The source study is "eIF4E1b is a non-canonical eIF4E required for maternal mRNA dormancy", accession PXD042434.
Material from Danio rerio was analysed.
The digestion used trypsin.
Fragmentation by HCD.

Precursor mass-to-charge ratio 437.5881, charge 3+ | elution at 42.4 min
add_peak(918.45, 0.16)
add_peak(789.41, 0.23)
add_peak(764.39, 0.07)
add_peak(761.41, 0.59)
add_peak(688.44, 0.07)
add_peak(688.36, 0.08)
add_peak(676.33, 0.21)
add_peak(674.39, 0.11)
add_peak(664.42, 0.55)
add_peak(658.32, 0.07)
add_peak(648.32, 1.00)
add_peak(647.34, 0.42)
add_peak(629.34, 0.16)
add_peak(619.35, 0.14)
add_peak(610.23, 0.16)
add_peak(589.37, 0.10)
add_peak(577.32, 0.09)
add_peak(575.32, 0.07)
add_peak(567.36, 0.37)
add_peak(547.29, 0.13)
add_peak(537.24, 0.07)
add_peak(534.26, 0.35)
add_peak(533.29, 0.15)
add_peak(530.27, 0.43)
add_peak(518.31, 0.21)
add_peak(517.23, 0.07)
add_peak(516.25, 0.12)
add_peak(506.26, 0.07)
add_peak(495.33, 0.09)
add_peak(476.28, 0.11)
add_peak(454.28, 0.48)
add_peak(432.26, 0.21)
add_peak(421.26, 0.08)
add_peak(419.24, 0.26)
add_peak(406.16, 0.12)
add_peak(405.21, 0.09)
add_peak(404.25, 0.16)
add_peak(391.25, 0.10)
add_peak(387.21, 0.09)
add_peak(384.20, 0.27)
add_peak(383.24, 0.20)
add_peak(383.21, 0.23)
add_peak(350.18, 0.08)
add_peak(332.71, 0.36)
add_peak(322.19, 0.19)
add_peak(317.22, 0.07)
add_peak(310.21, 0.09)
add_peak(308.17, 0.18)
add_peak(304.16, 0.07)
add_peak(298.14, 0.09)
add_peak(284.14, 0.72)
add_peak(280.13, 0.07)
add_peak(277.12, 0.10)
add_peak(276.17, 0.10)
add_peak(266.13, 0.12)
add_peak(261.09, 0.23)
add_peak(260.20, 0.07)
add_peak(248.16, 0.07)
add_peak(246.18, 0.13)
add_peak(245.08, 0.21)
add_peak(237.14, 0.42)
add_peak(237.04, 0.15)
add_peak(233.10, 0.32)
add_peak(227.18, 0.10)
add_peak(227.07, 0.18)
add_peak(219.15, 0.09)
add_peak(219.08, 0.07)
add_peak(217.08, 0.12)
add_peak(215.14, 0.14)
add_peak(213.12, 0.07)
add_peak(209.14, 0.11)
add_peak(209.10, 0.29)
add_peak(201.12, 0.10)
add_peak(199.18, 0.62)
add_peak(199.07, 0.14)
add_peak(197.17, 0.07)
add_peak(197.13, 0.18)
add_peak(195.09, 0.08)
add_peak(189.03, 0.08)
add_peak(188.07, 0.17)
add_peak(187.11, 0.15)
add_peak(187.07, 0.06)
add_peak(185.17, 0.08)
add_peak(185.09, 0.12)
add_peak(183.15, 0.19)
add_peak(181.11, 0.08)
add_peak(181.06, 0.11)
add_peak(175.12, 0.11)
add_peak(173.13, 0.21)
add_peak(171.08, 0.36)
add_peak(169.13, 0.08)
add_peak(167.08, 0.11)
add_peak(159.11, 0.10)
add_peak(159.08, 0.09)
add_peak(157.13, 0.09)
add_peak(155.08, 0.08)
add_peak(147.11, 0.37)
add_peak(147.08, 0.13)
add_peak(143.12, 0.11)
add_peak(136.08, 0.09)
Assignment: KFEELPIAHVK
Confidence in the match: near certain, 99%
Not ruled out: none in contention
Modified residues: none
Elemental formula: C62H99N15O16
Theoretical neutral mass: 1309.7394 Da
Share of listed intensity explained: 29%
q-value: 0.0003
Species: Danio rerio
Fragment matches: 147.11 y(1)+, 246.18 y(2)+, 276.17 b(2)+, 308.17 int AHV, 322.19 int IAH, 332.71 y(6)++, 383.24 y(3)+, 387.21 b(3)-H2O+, 405.21 b(3)+, 406.16 int FEE, 419.24 int PIAH, 421.26 int IAHV, 454.28 y(4)+, 506.26 a(4)+, 516.25 b(4)-H2O+, 517.23 b(4)-NH3+, 518.31 int PIAHV, 533.29 b(9)++, 534.26 b(4)+, 567.36 y(5)+, 619.35 a(5)+, 629.34 b(5)-H2O+, 647.34 b(5)+, 664.42 y(6)+